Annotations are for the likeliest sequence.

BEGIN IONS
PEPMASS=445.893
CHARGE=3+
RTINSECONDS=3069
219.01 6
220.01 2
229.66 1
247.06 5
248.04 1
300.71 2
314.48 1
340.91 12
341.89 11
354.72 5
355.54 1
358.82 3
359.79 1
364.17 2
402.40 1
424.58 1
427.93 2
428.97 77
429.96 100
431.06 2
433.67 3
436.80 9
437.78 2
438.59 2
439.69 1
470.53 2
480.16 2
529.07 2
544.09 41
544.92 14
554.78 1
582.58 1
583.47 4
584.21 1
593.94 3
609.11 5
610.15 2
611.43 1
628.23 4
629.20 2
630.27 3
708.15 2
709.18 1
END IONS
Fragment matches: y5 609.11, y6 708.15, y6^2+ 354.72, b6 628.23, b8^2+ 428.97, y5 13C 610.15, b6 13C 629.20, y6 13C 709.18
Interpretation: DGDKLVVECVMK
Reliability: 50%
Measured neutral mass: 1334.657 Da

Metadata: The peptides come from proteins digested with trypsin. Frag. method: CID. Fragment tolerance: 0.5 m/z.